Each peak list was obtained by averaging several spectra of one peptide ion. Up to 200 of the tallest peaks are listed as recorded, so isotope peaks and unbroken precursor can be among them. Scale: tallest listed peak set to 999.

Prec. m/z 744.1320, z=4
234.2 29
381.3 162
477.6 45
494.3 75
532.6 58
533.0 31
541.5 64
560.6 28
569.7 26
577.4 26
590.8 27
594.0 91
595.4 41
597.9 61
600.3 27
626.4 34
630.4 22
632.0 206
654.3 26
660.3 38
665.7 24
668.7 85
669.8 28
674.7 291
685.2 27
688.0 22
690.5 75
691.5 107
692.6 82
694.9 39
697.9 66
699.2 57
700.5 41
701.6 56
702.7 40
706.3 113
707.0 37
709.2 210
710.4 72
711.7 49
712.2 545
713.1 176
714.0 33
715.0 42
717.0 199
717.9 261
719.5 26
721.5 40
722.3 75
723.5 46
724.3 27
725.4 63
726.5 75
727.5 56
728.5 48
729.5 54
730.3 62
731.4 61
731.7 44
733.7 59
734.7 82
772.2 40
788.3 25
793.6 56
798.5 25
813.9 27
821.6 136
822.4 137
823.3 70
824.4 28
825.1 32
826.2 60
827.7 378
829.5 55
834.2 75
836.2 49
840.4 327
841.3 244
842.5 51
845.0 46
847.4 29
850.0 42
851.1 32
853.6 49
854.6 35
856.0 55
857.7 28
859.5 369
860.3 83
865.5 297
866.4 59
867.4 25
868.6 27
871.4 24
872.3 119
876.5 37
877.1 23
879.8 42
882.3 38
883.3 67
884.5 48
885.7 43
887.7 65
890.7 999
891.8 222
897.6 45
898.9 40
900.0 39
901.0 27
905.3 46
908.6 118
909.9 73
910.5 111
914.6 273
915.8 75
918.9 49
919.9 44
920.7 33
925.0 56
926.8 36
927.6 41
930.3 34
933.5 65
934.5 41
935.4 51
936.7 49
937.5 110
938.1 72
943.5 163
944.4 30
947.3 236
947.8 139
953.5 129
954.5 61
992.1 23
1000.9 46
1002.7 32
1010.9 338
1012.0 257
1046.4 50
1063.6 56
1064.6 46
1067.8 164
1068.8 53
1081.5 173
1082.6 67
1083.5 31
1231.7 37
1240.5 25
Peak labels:
234.2 → y2 +SK
381.3 → y3 +F
494.3 → y4 +I
595.4 → y5 +T
709.2 → y6 +N
840.4 → y7 +M
953.5 → y8 +L
1081.5 → y9 +Q
872.3 → y23^3+
910.5 → y24^3+ +D
883.3 → b8
890.7 → b16^2+
594.0 → b16^3+
947.3 → b17^2+ +I
632.0 → b17^3+
1010.9 → b18^2+ +Q
674.7 → b18^3+
1067.8 → b19^2+ +L
712.2 → b19^3+
827.7 → b22^3+ +MNT
943.5 → b25^3+ +IFS
822.4 → y7-H2O
865.5 → b8-H2O or b23^3+
823.3 → y7-H2O isotope
954.5 → y8 isotope
1082.6 → y9 isotope
Possible identities:
- LMDHVGTEPSIKEDQVIQLMNTIFSK - 99%
Theoretical neutral mass: 2972.4987 Da
Share of listed intensity explained: 42%
Cleavages seen: 13 of 25
Stretches of unproven order: L1-M2, H4-E8, P9-V16

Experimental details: The sample originates from Rattus norvegicus. Fragmentation: CID. Expect fragment mass errors of up to 0.5 m/z.